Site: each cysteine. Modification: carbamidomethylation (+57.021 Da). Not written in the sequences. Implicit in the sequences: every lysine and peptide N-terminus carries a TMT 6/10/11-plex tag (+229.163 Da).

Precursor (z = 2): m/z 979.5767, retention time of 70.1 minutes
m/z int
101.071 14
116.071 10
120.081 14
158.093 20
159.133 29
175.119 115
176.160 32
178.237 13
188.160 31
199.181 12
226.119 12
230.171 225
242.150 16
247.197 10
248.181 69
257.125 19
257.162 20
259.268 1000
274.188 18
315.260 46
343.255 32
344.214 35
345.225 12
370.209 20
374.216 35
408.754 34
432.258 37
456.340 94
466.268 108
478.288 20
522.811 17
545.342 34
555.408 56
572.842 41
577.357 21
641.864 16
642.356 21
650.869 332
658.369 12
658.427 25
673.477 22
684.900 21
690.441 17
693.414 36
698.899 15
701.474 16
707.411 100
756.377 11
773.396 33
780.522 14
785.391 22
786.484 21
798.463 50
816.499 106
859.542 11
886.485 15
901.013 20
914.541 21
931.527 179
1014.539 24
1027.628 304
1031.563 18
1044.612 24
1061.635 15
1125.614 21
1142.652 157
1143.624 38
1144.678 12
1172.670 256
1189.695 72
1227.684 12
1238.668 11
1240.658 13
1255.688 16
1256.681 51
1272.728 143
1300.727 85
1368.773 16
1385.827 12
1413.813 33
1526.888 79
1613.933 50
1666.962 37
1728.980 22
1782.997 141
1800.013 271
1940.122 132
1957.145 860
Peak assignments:
101.071  Imm-Q
158.093  y1-NH3
175.119  y1
230.171  cleaved tag
257.162  y2-NH3
274.188  y2
344.214  b1
345.225  y3
370.209  LQQ internal
432.258  y4
545.342  y5
641.864  b7-H2O++
642.356  b7-NH3++
650.869  b7++
658.427  y6
673.477  a2
698.899  b8-NH3++
701.474  b2
707.411  b8++
786.484  y7
798.463  b10-H2O++
816.499  b3
914.541  y8
931.527  b4
1027.628  y9
1044.612  b5
1142.652  y10
1144.678  a6
1172.670  b6
1240.658  y11-NH3
1272.728  a7
1300.727  b7
1385.827  a8
1413.813  b8
1526.888  b9
1613.933  b10
1666.962  b11-H2O
Candidate: NKDDLQQIISAVR - high
PTMs: only the fixed ones; Theoretical neutral mass: 1957.1362 Da; Error: +1.3 ppm; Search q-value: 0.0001

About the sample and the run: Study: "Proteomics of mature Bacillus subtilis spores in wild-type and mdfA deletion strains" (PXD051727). Species: Bacillus subtilis PY79. Recorded for this sample: strain: PY79; material: mature spores; extract: high pH reversed-phase peptide fraction; fraction: 6. The proteins had been digested by trypsin. Instrument for these spectra: Orbitrap Fusion.